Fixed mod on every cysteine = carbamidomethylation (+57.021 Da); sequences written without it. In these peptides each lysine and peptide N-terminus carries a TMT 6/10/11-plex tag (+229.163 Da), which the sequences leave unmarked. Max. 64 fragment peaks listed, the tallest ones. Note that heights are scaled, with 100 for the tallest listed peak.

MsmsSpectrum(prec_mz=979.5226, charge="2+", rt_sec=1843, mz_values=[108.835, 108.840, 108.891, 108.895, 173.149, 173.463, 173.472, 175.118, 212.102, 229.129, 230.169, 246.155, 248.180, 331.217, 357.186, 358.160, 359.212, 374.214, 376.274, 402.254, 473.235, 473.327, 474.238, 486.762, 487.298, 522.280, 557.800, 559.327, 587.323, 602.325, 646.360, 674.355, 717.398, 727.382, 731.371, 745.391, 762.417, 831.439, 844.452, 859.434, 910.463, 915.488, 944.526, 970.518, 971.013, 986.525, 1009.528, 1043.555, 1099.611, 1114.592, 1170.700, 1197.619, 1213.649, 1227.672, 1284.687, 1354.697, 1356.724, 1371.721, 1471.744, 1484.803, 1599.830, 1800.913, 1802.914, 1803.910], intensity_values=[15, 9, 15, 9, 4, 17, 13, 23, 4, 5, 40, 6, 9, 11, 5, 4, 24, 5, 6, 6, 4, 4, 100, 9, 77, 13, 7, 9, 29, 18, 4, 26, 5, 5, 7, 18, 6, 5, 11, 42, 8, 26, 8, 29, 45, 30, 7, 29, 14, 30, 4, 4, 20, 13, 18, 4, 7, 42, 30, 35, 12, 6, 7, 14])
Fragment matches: 175.118 y1 +R, 246.155 y2 +A, 374.214 y3 +Q, 487.298 y4 +L, 602.325 y5 +D, 731.371 y6 +E, 844.452 y7 +L, 915.488 y8 +A, 986.525 y9 +A, 1099.611 y10 +L, 1213.649 y11 +N, 1284.687 y12 +A, 1371.721 y13 +S, 1484.803 y14 +I, 1599.830 y15 +D, 359.212 b1 +E, 474.238 b2 +D, 587.323 b3 +I, 674.355 b4 +S, 745.391 b5 +A, 859.434 b6 +N, 1043.555 b8 +LA, 1114.592 b9 +A, 1227.672 b10 +L, 1356.724 b11 +E, 1471.744 b12 +D, 229.129 y2-NH3, 357.186 y3-NH3, 1354.697 y13-NH3, 727.382 b5-H2O, 331.217 a1, 559.327 a3, 646.360 a4, 717.398 a5, 831.439 a6, 970.518 precursor-H2O++, 971.013 precursor-NH3++, 358.160 LED internal, 230.169 intact tag
Peptide: EDISANLAALEDLQAR (99%)
Monoisotopic mass: 1957.0319 Da
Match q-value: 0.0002
Observed mass: 1957.031 Da
Residues the ladder does not order: none

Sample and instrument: Organism of origin: Thermochaetoides thermophila. The digest was prepared with trypsin. MS instrument: Q Exactive Plus | fragmentation: HCD.